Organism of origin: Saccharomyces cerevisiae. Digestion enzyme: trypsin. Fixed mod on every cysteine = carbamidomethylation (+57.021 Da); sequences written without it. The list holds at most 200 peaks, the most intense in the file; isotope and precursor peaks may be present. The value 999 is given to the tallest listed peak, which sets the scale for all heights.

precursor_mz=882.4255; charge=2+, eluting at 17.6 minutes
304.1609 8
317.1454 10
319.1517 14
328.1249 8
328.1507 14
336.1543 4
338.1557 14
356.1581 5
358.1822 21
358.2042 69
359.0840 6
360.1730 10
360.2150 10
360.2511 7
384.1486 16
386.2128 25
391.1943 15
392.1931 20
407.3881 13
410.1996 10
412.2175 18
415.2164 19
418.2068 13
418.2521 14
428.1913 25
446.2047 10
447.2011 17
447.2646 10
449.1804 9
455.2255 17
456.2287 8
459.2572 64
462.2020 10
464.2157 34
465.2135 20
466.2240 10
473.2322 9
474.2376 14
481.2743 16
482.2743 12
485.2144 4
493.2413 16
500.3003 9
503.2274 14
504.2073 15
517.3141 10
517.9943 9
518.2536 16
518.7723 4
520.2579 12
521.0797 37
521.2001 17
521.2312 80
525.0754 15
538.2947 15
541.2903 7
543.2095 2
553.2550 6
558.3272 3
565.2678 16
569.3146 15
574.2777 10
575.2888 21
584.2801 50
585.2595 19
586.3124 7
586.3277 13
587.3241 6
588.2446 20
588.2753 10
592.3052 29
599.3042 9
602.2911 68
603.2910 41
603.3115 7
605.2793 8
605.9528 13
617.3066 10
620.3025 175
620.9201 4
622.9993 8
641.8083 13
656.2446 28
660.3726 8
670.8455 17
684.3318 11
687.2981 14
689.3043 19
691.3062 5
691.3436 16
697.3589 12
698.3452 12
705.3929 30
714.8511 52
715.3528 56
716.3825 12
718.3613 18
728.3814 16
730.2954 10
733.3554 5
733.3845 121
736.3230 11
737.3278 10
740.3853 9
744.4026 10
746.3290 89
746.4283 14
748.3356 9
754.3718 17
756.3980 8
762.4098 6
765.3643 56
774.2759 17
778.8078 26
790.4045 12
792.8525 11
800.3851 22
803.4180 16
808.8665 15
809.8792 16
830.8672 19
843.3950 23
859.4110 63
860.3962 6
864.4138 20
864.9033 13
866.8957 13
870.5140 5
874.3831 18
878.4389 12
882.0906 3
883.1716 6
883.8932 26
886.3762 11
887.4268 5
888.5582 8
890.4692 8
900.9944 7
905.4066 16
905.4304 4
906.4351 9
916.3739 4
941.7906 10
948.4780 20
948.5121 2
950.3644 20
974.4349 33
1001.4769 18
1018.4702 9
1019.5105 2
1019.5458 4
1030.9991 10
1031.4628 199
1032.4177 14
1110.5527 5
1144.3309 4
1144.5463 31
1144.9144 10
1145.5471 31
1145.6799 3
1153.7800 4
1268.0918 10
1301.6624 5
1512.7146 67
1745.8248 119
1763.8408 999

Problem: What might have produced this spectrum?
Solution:
- FSTQGVLGDIGDDTPNK | 0.99

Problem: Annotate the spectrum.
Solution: 358.2042 y3, 459.2572 y4, 574.2777 y5, 689.3043 y6, 746.3290 y7, 859.4110 y8, 974.4349 y9, 1031.4628 y10, 1144.5463 y11, 714.8511 y14++, 765.3643 y15++, 336.1543 b3, 464.2157 b4, 521.2312 b5, 620.3025 b6, 733.3845 b7, 790.4045 b8, 905.4304 b9, 641.8083 y13-H2O++, 1512.7146 y15-NH3, 800.3851 y16-NH3++, 446.2047 b4-H2O, 503.2274 b5-H2O, 504.2073 b5-NH3, 602.2911 b6-H2O, 887.4268 b9-H2O, 1001.4769 b10-NH3, 493.2413 a5, 592.3052 a6, 705.3929 a7, 762.4098 a8, 1763.8408 parent, 317.1454 internal-STQ, 603.2910 b6-H2O M+1, 715.3528 y14++ M+1, 1145.5471 y11 M+1

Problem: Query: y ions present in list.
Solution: y3, y4, y5, y6, y7, y8, y9, y10, y11, y14 and y15.

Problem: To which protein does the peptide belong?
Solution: Subtilisin-like protease 3 (YSP3, P25036), residues 448 to 464.

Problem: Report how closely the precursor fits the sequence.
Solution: Theoretical m/z 882.4260; mass error -0.5 ppm.